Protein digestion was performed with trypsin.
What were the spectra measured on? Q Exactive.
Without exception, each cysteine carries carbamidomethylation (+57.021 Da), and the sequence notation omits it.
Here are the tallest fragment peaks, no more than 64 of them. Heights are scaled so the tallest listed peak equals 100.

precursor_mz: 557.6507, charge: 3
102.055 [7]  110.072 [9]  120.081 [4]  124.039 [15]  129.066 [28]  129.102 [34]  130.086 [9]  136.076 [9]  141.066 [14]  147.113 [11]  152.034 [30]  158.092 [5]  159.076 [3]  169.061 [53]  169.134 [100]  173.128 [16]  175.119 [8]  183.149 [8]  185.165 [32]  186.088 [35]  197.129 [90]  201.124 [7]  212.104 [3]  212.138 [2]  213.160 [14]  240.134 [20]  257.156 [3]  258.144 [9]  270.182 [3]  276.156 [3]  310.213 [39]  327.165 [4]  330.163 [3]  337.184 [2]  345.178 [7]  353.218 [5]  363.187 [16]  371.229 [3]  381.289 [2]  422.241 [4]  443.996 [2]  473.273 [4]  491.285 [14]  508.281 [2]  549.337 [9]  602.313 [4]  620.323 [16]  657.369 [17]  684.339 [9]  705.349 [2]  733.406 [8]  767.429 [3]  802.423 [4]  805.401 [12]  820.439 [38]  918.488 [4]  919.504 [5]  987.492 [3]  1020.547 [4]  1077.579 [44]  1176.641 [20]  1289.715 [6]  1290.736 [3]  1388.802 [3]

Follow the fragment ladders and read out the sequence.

A precursor at m/z 557.6507 with charge 3+ means a neutral mass of 1669.930 Da.

y ions, from the C-terminus, starting at water plus a proton (19.018):
y1 147.113: +128.095 = K
y2 276.156: +129.043 = E
y3 363.187: +87.031 = S
y4 491.285: +128.098 = K
y5 620.323: +129.038 = E
y6 733.406: +113.083 = L/I
y7 820.439: +87.033 = S
y8 919.504: +99.065 = V
y9 1020.547: +101.043 = T
y10 1077.579: +57.032 = G
y11 1176.641: +99.062 = V
y12 1289.715: +113.074 = L/I
y13 1388.802: +99.087 = V
Between the last y ion and the whole peptide (MH+): 282.14 = a stretch that the mass alone does not identify

Together the steps give <gap 282.14>VLVGTVSLEKSEK, with each open stretch written as its mass. L = Leu or Ile.

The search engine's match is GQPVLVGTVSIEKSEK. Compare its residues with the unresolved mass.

282.14 Da is GQP, whose residues add up to 282.133.
Whole peptide: calculated 1669.925 Da, measured 1669.930.

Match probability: 0.99
Peaks accounted for: 147.11: y1, 276.16: y2, 363.19: y3, 491.29: y4, 620.32: y5, 733.41: y6, 820.44: y7, 919.50: y8, 1020.55: y9, 1077.58: y10, 1176.64: y11, 1289.72: y12, 1388.80: y13, 186.09: b2, 129.10: y1-H2O, 130.09: y1-NH3, 258.14: y2-H2O, 345.18: y3-H2O, 473.27: y4-H2O, 602.31: y5-H2O, 802.42: y7-H2O, 169.06: b2-NH3, 1290.74: b13-H2O, 158.09: a2, 270.18: int(LVG), 310.21: int(PVL), 330.16: int(SIE), 353.22: int(IEK-H2O), 371.23: int(IEK), 102.06: immonium E